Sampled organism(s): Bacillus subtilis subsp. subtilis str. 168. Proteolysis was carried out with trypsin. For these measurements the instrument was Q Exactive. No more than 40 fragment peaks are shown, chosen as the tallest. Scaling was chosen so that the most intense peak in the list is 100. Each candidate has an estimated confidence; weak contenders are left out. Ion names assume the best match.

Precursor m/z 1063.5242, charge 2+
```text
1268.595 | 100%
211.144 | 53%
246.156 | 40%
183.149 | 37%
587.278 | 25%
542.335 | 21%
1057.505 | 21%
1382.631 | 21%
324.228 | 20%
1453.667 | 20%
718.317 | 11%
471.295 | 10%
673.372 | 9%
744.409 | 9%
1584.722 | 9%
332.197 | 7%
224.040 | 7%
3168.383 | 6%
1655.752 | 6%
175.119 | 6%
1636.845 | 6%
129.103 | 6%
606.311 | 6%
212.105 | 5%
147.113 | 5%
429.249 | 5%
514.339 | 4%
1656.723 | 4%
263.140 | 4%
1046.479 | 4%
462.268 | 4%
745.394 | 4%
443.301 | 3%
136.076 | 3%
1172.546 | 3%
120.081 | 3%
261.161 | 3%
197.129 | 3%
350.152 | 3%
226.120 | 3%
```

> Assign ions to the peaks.
175.119 [y1+ +R], 246.156 [y2+ +A], 587.278 [y5+ +PED], 718.317 [y6+ +M], 1057.505 [y9+ +PEI], 1268.595 [y11+ +PN], 1382.631 [y12+ +N], 1453.667 [y13+ +A], 1584.722 [y14+ +M], 1655.752 [y15+ +A], 211.144 [b2+ +PI], 324.228 [b3+ +I], 471.295 [b4+ +F], 542.335 [b5+ +A], 673.372 [b6+ +M], 744.409 [b7+ +A], 1636.845 [b15+], 183.149 [a2+], 443.301 [a4+], 514.339 [a5+], 212.105 [internal-NP], 261.161 [internal-IF], 332.197 [internal-IFA], 350.152 [internal-FAM], 120.081 [imm F]

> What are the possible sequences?
PIIFAMANPNPEIMPEDAR (prob. 0.99)

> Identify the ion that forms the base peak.
The signal at m/z 1268.595 corresponds to y11+, namely the last 11 residues (PNPEIMPEDAR), charge 1+.